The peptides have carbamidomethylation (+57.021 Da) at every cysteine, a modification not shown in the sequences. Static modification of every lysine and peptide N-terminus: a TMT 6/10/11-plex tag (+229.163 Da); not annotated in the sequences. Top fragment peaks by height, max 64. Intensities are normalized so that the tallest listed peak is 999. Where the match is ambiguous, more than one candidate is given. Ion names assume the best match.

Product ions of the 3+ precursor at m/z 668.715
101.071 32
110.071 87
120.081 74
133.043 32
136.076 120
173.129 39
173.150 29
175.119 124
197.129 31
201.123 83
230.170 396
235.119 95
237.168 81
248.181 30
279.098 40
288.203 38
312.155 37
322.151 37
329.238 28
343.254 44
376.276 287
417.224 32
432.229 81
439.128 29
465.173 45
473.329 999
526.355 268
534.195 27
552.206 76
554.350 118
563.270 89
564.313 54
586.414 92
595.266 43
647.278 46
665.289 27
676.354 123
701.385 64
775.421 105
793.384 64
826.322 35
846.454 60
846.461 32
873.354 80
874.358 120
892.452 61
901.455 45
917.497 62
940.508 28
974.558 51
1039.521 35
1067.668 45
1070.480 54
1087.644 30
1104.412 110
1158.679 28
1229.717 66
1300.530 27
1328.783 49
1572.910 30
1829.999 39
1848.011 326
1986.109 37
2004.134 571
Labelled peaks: y1+ = 175.119, y6+ = 974.558, y7+ = 1087.644, y8+ = 1158.679, y9+ = 1229.717, y10+ = 1328.783, y12+ = 1572.910, b2+ = 432.229, b3+ = 563.270, b4+ = 676.354, b5+ = 775.421, b6+ = 846.461, b7+ = 917.497, p+ = 2004.134, imm. Q = 101.071, tag ion = 230.170
Sequences that fit: {"SDMIVAAIQAEKNR": "90%"}
Modifications: only the fixed ones | Cleavages seen: 8 of 13 | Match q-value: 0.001 | Protein match: Histone H1.0 (H1-0, P07305) | Residues: 29-42 | Species: Homo sapiens | Precursor neutral mass: 2003.123 Da | Termini: one end was not made by the enzyme | Residues the ladder does not order: S1-D2, Q9-N13

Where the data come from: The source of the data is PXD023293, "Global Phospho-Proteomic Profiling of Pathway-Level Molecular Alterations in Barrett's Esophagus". The sample originates from Homo sapiens. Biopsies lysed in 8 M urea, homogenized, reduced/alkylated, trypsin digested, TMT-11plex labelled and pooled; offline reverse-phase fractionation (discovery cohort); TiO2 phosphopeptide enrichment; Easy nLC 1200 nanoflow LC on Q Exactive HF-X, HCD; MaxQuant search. Experimental condition: material: esophageal biopsy; multiplexed: Barrett's esophagus, paired adjacent normal and non-Barrett's control biopsies. The protease used was trypsin. Instrument = Q Exactive HF-X. The peak lists were processed by MaxQuant, which moves fragments of known charge to their 1+ m/z.